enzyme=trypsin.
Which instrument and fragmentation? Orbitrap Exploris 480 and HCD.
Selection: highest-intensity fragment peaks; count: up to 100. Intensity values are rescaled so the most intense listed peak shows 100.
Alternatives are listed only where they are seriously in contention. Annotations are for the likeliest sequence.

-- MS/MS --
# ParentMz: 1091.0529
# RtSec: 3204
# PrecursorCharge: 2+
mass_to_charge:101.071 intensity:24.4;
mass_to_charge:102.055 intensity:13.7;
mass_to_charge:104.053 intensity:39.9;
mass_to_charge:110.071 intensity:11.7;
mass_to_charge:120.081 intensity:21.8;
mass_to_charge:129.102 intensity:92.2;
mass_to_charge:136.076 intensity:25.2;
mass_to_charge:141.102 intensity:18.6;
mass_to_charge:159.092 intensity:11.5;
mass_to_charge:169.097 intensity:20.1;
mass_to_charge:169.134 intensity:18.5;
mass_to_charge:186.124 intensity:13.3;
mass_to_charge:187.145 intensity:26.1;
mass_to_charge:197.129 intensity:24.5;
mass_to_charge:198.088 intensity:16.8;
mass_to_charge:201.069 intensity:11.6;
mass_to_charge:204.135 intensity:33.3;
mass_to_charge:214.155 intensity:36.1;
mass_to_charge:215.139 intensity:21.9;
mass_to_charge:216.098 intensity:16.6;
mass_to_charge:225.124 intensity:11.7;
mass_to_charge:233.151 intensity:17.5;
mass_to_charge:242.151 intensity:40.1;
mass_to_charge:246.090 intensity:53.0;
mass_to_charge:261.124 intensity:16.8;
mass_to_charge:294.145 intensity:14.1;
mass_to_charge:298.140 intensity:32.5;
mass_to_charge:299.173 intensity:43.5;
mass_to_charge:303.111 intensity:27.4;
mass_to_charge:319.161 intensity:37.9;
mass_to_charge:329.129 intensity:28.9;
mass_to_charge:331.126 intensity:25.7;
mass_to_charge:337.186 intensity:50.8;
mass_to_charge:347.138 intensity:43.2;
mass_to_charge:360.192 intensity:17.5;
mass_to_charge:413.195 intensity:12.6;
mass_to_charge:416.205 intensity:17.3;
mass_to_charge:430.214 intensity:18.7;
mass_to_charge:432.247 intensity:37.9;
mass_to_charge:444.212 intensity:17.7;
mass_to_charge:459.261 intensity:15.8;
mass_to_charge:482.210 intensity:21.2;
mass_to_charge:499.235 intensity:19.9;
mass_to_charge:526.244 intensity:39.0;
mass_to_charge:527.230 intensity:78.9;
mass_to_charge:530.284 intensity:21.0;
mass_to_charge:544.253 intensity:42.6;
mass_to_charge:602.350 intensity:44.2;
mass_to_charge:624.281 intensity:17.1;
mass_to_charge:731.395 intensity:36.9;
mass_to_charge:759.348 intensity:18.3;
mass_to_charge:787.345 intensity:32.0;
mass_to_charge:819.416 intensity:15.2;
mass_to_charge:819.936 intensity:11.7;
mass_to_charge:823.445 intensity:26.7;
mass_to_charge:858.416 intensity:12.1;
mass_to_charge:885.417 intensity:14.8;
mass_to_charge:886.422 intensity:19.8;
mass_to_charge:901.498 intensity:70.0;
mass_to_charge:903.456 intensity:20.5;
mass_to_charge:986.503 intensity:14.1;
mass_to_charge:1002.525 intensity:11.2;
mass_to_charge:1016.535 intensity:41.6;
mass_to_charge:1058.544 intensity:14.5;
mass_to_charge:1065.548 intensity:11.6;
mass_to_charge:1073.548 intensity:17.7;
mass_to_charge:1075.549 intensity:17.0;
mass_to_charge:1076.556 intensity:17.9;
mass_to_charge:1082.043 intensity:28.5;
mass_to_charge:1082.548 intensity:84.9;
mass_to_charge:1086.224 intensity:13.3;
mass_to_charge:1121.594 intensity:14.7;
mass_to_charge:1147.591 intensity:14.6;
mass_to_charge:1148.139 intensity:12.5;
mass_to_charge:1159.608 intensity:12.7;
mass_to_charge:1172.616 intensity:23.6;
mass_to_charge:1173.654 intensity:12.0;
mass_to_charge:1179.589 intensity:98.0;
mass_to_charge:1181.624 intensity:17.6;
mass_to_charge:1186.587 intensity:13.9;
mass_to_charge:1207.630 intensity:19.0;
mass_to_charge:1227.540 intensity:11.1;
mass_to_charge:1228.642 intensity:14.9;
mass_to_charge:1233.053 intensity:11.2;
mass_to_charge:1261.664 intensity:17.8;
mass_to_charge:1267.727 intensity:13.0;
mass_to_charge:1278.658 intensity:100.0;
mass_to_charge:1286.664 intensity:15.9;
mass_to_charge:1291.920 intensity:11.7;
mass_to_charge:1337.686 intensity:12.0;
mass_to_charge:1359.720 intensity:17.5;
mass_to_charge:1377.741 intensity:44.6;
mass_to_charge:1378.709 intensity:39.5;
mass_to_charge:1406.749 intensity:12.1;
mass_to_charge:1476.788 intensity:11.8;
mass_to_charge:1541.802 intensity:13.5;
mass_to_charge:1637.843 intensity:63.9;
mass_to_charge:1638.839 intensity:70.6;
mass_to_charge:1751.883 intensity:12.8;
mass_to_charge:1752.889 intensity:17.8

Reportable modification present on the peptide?
No modifications to list.

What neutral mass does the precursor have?
Multiplying (m/z − 1.00728) by 2 gives a neutral mass of 2180.091 Da.

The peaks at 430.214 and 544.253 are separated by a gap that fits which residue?
The peaks are 114.039 apart, matching asparagine (N) with residue mass 114.043.

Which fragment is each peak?
204.135 y2 +GK | 319.161 y3 +D | 432.247 y4 +I | 602.350 y6 +GL | 731.395 y7 +E | 901.498 y9 +GL | 1016.535 y10 +D | 1179.589 y11 +Y | 1278.658 y12 +V | 1377.741 y13 +V | 1637.843 y15 +PY | 819.416 y15++ | 1751.883 y16 +N | 242.151 b2 +QL | 299.173 b3 +G | 430.214 b4 +M | 544.253 b5 +N | 903.456 b8 +PYV | 1002.525 b9 +V | 129.102 y1-H2O | 186.124 y2-H2O | 1359.720 y13-H2O | 225.124 b2-NH3 | 526.244 b5-H2O | 527.230 b5-NH3 | 624.281 b6-NH3 | 787.345 b7-NH3 | 885.417 b8-H2O | 886.422 b8-NH3 | 101.071 a1 | 214.155 a2 | 1082.043 precursor-H2O++ | 1082.548 precursor-NH3++ | 246.090 internal-MN | 261.124 internal-PY | 303.111 internal-GMN | 360.192 internal-PYV | 459.261 internal-PYVV | 102.055 Imm-E | 104.053 Imm-M | 136.076 Imm-Y | 1638.839 y15 M+1 | 1752.889 y16 M+1

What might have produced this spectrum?
QLGMNPYVVYDGLEGLIDGK
Estimated probability: 99%
Runners-up: -

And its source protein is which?
6-phosphofructokinase (Amuc_0210, B2UMA5), residues 29 to 48.

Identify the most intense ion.
The peak at m/z 1278.658 is assigned to y12, which represents the last 12 residues (VYDGLEGLIDGK), charge 1+.